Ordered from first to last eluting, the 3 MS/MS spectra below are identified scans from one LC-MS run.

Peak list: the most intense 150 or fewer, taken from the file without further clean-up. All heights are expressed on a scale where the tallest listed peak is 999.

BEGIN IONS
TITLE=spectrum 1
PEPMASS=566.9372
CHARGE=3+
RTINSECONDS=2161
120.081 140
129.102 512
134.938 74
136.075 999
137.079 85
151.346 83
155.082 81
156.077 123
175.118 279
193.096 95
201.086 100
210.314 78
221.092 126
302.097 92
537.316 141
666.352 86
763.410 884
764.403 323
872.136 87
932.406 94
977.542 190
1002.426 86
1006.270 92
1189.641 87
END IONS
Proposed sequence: YGEDEQTIPEKYAR
Probability correct: 90%
PTMs: none; Formula: C74H111N19O27; Precursor error: +0.1 ppm
What each peak is:
* 136.075 = immonium Y
* 137.079 = immonium Y isotope
* 175.118 = y1+
* 193.096 = a2+
* 221.092 = b2+
* 302.097 = int(GED)
* 537.316 = y4+
* 666.352 = y5+
* 763.410 = y6+
* 977.542 = y8+

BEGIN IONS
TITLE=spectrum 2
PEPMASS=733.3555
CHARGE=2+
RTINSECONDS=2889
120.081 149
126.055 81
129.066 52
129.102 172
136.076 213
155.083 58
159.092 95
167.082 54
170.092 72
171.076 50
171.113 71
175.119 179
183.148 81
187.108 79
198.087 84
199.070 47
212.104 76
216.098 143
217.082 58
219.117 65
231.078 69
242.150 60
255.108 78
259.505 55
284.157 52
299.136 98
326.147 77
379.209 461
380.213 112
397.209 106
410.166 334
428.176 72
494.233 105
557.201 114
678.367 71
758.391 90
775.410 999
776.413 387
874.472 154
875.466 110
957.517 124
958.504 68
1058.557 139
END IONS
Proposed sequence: QSGATM(ox)VPLADFGR
Probability correct: 99%
PTMs: oxidation on M6; Formula: C62H100N18O21S; Precursor error: -4.5 ppm; From protein: Aspergillopepsin, putaitve (AFUA_7G01200, Q4WAG2)
What each peak is:
* 120.081 = immonium F
* 129.066 = int(GA)
* 175.119 = y1+
* 198.087 = b2-H2O+
* 199.070 = b2-NH3+
* 216.098 = b2+
* 255.108 = b3-H2O+
* 326.147 = b4-H2O+
* 379.209 = y3+
* 380.213 = y3+ isotope
* 397.209 = int(PLAD)
* 428.176 = b5-NH3+
* 494.233 = y4+
* 775.410 = y7+
* 776.413 = y7+ isotope
* 874.472 = y8+
* 957.517 = y9-CH4SO+
* 1058.557 = y10-CH4SO+

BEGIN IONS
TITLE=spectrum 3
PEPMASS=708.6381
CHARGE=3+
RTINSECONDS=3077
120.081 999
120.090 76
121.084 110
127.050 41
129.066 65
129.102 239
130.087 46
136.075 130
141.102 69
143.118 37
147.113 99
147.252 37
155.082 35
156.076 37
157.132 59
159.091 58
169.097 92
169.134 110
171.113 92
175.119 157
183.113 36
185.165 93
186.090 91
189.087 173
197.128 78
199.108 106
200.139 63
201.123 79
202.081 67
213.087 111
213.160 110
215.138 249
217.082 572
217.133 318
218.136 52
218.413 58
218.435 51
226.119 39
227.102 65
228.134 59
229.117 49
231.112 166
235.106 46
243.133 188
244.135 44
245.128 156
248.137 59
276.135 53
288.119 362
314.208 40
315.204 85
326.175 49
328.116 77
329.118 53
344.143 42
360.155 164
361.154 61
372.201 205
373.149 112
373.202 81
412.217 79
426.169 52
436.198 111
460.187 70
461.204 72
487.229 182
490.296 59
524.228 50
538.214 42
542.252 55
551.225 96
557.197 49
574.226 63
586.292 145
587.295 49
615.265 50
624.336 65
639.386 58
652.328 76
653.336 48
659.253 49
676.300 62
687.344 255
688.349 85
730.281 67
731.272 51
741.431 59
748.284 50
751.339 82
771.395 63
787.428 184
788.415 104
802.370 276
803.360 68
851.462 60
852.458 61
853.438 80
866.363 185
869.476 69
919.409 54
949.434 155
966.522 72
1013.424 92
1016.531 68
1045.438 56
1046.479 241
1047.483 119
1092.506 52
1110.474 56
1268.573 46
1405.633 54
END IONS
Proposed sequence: QFNSDSSFTPFDTVN(deam)NM(ox)R
Probability correct: 85%
PTMs: deamidation on N15 and oxidation on M17; Formula: C90H130N24O34S; Precursor error: +1.1 ppm; From protein: chitinase (AFUA_3G07160, A4D9F7)
What each peak is:
* 120.081 = immonium F
* 121.084 = immonium F isotope
* 175.119 = y1+
* 248.137 = a2+
* 276.135 = b2+
* 360.155 = int(PFD)
* 372.201 = y3-CH4SO+
* 373.149 = b3-NH3+
* 373.202 = y3-CH4SO+ isotope
* 436.198 = y3+
* 460.187 = b4-NH3+
* 461.204 = int(TPFD)
* 487.229 = y4-CH4SO+
* 551.225 = y4+
* 574.226 = b5-H2O+
* 586.292 = y5-CH4SO+
* 587.295 = y5-CH4SO+ isotope
* 687.344 = y6-CH4SO+
* 688.349 = y6-CH4SO+ isotope
* 748.284 = b7-H2O+
* 751.339 = y6+
* 802.370 = y7-CH4SO+
* 866.363 = y7+
* 949.434 = y8-CH4SO+
* 1013.424 = y8+
* 1110.474 = y9+

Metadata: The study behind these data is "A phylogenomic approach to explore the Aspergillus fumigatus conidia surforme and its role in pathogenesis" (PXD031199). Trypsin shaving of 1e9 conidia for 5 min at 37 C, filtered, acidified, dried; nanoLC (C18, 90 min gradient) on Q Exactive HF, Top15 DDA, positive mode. The sample: material: conidial surface peptides (trypsin shaving); medium: potato dextrose agar. Protein cleavage by trypsin. Which instrument? Q Exactive HF.